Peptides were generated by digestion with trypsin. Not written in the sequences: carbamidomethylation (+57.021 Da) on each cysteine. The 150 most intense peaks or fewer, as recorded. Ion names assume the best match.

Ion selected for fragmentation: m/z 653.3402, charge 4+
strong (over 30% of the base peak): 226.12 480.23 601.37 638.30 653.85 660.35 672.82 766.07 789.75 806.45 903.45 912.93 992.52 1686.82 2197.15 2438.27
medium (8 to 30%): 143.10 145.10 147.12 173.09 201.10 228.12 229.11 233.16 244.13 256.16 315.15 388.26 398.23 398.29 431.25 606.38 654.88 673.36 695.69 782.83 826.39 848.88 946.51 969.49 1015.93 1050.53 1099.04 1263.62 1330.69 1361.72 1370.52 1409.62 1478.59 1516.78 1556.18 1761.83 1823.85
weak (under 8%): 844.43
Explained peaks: 388.26 -> y4, 806.45 -> y8, 992.52 -> y9 +W, 1686.82 -> y17, 1823.85 -> y18 +H, 2197.15 -> y21 +IFL, 1099.04 -> y21++, 766.07 -> y22+++ +V, 789.75 -> y23+++ +A, 2438.27 -> y24 +A, 244.13 -> b3 +ATA, 903.45 -> y18-H2O++, 226.12 -> b3-H2O, 145.10 -> a2
Sequence: ATAAVIFLHGLGDTGHGWAEAFAGIK [very likely, 90%]
Calculated mass: 2609.3391 Da; Precursor error: -2.8 ppm; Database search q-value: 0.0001; Observed mass: 2609.332 Da